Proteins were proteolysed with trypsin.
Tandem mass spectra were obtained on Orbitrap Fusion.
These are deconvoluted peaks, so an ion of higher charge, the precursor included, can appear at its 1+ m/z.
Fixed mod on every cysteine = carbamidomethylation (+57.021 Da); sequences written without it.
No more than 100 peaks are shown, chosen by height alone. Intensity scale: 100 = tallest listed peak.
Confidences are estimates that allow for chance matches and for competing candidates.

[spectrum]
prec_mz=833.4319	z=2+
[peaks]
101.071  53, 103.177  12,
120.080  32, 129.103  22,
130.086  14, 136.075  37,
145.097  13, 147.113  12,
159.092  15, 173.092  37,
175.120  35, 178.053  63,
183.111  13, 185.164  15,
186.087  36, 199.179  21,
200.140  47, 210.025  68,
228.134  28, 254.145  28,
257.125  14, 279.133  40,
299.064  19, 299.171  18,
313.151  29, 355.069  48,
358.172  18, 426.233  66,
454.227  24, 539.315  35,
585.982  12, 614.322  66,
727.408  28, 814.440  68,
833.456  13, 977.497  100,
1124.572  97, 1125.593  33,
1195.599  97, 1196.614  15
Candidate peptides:
1. TAANLAFYSLPENVR - very strong, 99%
Mods: none; Calculated monoisotopic mass: 1664.8522 Da; Error: -1.8 ppm; Explained intensity: 55%; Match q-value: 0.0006; Observed mass: 1664.849 Da; Stretches of unproven order: T1-A2, A3-N4, P11-V14
What each peak is: {"175.120": "y1", "614.322": "y5", "727.408": "y6", "814.440": "y7", "977.497": "y8", "1124.572": "y9", "1195.599": "y10", "173.092": "b2", "358.172": "b4", "454.227": "b5-NH3", "145.097": "a2", "186.087": "int(AN)", "200.140": "int(NL-CO)", "228.134": "int(NL)", "257.125": "int(AAN)", "299.171": "int(ANL)", "120.080": "Imm-F", "136.075": "Imm-Y"}